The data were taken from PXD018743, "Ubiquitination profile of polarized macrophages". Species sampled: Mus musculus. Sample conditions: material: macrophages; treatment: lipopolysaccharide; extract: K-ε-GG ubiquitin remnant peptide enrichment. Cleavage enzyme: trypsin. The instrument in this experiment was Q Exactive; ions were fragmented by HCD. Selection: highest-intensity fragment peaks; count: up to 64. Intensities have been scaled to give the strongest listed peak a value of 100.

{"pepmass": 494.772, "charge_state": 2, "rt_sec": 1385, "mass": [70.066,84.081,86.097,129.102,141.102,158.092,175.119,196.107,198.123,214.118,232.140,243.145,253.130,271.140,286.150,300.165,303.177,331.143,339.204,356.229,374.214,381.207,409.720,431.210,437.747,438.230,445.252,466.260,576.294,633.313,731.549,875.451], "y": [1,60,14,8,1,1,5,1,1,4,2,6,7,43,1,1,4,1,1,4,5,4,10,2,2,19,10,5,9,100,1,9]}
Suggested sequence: LK[GG]GMAAAGR, very high
PTMs: a diglycine remnant of ubiquitin on K2
Intensity explained: 68%
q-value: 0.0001
Source protein: Disabled homolog 2 (Dab2, P98078)
Location: 76-84
Interpreted peaks: y1 (175.119), y2 (232.140), y3 (303.177), y4 (374.214), y5 (445.252), y6 (576.294), y7 (633.313), y8 (875.451), y8^2 (438.230), b2 (356.229), y1-NH3 (158.092), y3-NH3 (286.150), b2-NH3 (339.204), int(AAA) (214.118), int(AAAG) (271.140), int(K[GG]G) (300.165), int(GMAA) (331.143), int(K[GG]GM) (431.210), imm L/I (86.097)